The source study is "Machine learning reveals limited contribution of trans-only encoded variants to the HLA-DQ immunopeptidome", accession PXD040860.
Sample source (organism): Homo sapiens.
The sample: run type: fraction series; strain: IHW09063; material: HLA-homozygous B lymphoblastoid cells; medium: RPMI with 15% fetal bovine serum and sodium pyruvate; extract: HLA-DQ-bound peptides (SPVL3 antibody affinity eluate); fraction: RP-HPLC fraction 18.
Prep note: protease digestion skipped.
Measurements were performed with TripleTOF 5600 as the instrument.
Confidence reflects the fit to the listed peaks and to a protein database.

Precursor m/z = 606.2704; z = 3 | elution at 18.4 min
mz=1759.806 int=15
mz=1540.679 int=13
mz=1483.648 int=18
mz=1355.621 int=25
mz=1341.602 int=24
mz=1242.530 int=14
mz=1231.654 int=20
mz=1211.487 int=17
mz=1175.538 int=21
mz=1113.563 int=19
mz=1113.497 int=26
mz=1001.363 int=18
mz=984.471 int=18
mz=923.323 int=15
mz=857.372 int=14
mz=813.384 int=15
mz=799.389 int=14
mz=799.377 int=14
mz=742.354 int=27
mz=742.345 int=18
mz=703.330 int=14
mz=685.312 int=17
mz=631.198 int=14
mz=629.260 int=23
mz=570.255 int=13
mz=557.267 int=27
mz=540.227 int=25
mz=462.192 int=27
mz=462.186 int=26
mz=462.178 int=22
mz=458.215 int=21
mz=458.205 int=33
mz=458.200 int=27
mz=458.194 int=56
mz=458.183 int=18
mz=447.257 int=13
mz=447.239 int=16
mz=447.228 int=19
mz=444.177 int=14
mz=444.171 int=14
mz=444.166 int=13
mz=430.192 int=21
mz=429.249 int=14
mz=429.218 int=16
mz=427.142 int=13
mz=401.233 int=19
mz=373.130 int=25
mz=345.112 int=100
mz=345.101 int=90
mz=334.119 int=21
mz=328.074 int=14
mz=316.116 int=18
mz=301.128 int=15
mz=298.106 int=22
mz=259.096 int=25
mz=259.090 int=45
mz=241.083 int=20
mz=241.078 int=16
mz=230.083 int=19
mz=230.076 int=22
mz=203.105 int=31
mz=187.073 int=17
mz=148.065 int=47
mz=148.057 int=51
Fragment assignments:
148.057 → y1+ +E
334.119 → y3+ +GE
462.186 → y4+ +Q
230.076 → b2+ +DN
345.101 → b3+ +D
458.183 → b4+ +I
557.267 → b5+ +V
685.312 → b6+ +Q
742.345 → b7+ +G
813.384 → b8+ +A
1242.530 → b12+
1355.621 → b13+ +I
1483.648 → b14+ +Q
1540.679 → b15+ +G
259.090 → y2-H2O+
316.116 → y3-H2O+
444.171 → y4-H2O+
857.372 → y8-H2O+
1341.602 → y13-H2O+
328.074 → b3-NH3+
540.227 → b5-NH3+
430.192 → a4+
373.130 → internal EDQ
Possible peptides:
1) DNDIVQGAEDQGIQGEE, probability 99%
Molecular formula: C72H113N21O34 | Calculated monoisotopic mass: 1815.7759 Da | Mass error: +7.4 ppm | Share of listed intensity explained: 38% | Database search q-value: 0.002 | Protein match: Golgi integral membrane protein 4 (GOLIM4, O00461) | Organism: Homo sapiens | Observed mass: 1815.789 Da